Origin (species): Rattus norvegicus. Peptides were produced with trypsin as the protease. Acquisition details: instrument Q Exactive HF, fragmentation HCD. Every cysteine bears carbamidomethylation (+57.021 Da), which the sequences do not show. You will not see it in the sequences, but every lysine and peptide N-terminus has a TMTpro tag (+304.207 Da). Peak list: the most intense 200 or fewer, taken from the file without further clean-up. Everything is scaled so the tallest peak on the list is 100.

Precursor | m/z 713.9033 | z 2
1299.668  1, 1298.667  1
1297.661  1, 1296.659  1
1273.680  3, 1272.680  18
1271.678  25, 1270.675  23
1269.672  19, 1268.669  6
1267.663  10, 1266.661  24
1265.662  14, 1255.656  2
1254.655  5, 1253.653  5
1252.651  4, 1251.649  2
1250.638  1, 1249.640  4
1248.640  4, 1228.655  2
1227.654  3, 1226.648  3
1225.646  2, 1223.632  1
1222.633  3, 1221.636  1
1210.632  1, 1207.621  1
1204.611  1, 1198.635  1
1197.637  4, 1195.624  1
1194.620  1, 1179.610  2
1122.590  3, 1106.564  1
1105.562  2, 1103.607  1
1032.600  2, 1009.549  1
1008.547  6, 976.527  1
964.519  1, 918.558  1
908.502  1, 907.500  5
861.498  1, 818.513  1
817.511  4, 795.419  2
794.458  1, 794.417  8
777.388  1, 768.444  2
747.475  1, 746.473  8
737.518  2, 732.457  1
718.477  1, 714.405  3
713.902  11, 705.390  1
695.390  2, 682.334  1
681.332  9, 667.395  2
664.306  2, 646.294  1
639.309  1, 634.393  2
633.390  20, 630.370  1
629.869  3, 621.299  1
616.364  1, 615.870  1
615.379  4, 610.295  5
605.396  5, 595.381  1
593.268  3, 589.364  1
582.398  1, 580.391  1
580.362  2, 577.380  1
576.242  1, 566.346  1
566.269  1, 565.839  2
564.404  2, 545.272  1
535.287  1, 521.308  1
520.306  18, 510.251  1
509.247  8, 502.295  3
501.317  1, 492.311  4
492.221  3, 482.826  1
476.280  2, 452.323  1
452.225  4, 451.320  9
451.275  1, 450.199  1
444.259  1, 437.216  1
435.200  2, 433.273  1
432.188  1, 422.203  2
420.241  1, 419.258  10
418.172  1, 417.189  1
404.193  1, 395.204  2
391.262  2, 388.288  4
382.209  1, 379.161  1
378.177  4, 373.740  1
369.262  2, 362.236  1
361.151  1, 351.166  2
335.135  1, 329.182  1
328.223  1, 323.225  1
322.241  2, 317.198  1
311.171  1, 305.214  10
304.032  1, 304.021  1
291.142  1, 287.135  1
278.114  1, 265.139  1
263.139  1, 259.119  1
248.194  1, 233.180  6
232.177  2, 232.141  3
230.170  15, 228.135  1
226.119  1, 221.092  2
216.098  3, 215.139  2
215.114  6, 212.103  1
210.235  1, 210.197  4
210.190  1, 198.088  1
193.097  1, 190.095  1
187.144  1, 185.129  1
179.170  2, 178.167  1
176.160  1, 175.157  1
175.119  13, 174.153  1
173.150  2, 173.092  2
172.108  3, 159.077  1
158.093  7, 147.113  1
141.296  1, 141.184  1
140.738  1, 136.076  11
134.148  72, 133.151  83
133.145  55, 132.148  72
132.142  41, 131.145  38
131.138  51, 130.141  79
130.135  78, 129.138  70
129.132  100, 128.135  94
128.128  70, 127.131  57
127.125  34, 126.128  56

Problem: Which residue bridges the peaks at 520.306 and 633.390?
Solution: The distance between the peaks is 113.084, which fits the residue mass of leucine or isoleucine (L/I), 113.084.

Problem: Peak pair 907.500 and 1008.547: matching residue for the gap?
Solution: Gap 101.047: threonine (T), residue mass 101.048.

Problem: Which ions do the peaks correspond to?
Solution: 175.119 is y(1) +R; 232.141 is y(2) +G; 395.204 is y(3) +Y; 452.225 is y(4) +G; 509.247 is y(5) +G; 610.295 is y(6) +T; 681.332 is y(7) +A; 794.417 is y(8) +I; 907.500 is y(9) +I; 1008.547 is y(10) +T; 419.258 is b(1) +N; 520.306 is b(2) +T; 633.390 is b(3) +I; 746.473 is b(4) +I; 817.511 is b(5) +A; 918.558 is b(6) +T; 1032.600 is b(8) +GG; 158.093 is y(1)-NH3; 215.114 is y(2)-NH3; 378.177 is y(3)-NH3; 435.200 is y(4)-NH3; 492.221 is y(5)-NH3; 593.268 is y(6)-NH3; 664.306 is y(7)-NH3; 777.388 is y(8)-NH3; 502.295 is b(2)-H2O; 615.379 is b(3)-H2O; 616.364 is b(3)-NH3; 391.262 is a(1); 492.311 is a(2); 605.396 is a(3); 718.477 is a(4); 705.390 is precursor-NH3²⁺; 713.902 is precursor²⁺; 159.077 is internal TG; 173.092 is internal AT; 185.129 is internal IA; 187.144 is internal TI-CO; 193.097 is internal GY-CO; 198.088 is internal TGG-H2O; 215.139 is internal TI; 216.098 is internal TGG; 221.092 is internal GY; 278.114 is internal GGY; 287.135 is internal ATGG; 328.223 is internal TII; 335.135 is internal GGYG; 379.161 is internal TGGY; 136.076 is imm Y; 305.214 is tag ion; 126.128 is reporter ion; 127.125 is reporter ion; 127.131 is reporter ion; 128.128 is reporter ion; 128.135 is reporter ion; 129.132 is reporter ion; 129.138 is reporter ion; 130.135 is reporter ion; 130.141 is reporter ion; 131.138 is reporter ion; 131.145 is reporter ion; 132.142 is reporter ion; 132.148 is reporter ion; 133.145 is reporter ion; 133.151 is reporter ion; 134.148 is reporter ion; 510.251 is y(5) iso1; 521.308 is b(2) iso1; 634.393 is b(3) iso1; 682.334 is y(7) iso1; 714.405 is precursor²⁺ iso1; 747.475 is b(4) iso1; 795.419 is y(8) iso1; 818.513 is b(5) iso1; 908.502 is y(9) iso1; 1009.549 is y(10) iso1

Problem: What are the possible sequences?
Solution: NTIIATGGYGR
How sure: 0.99
Probable co-eluting peptide: GASIVEDK [z=2] - 433.273 is b(2); 451.320 is y(1); 566.346 is y(2); 695.390 is y(3); 732.457 is b(5); 794.458 is y(4); 861.498 is b(6); 976.527 is b(7)